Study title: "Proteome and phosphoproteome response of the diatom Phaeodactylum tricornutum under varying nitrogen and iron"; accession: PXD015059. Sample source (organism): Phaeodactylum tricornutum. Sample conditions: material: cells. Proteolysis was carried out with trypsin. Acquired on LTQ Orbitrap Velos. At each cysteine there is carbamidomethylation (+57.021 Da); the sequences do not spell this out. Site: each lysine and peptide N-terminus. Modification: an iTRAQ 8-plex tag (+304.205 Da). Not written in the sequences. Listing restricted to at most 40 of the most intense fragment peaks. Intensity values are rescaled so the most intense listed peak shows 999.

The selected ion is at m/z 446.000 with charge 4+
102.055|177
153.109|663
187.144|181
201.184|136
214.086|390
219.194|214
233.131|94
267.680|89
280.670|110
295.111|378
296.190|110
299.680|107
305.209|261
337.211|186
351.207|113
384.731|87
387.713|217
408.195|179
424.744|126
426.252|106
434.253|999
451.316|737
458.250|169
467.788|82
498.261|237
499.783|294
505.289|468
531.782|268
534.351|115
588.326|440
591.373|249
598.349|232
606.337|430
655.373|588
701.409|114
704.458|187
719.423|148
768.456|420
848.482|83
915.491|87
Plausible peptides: {"EATIFM(+15.99)LGM(+15.99)K": "near certain"}
Elemental formula: C65[13C]14H133N17[15N]2O22S2
Theoretical neutral mass: 1779.9724 Da
Explained intensity: 72%
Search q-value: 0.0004
From protein: Annexin (PTTT1_LOCUS43876, A0A8J9TVY7)
Position in protein: 245-254
Protein's organism: Phaeodactylum tricornutum
Observed mass: 1779.971 Da
Residues the ladder does not order: none
Fragment ions:
102.055|177 (Imm-E)
153.109|663 (unknown)
187.144|181 (unknown)
201.184|136 (unknown)
214.086|390 (unknown)
219.194|214 (unknown)
233.131|94 (unknown)
267.680|89 (y2-CH4SO 2+)
280.670|110 (unknown)
295.111|378 (internal FM(+15.99))
296.190|110 (unknown)
299.680|107 (y2 2+)
305.209|261 (intact tag)
337.211|186 (unknown)
351.207|113 (unknown)
384.731|87 (y4 2+)
387.713|217 (unknown)
408.195|179 (internal IFM(+15.99))
424.744|126 (unknown)
426.252|106 (y5-CH4SO 2+)
434.253|999 (b1)
451.316|737 (y1)
458.250|169 (y5 2+)
467.788|82 (unknown)
498.261|237 (unknown)
499.783|294 (y6-CH4SO 2+)
505.289|468 (b2)
531.782|268 (y6 2+)
534.351|115 (y2-CH4SO)
588.326|440 (y7 2+)
591.373|249 (y3-CH4SO)
598.349|232 (y2)
606.337|430 (b3)
655.373|588 (y3)
701.409|114 (b4-H2O)
704.458|187 (y4-CH4SO)
719.423|148 (b4)
768.456|420 (y4)
848.482|83 (b5-H2O)
915.491|87 (y5)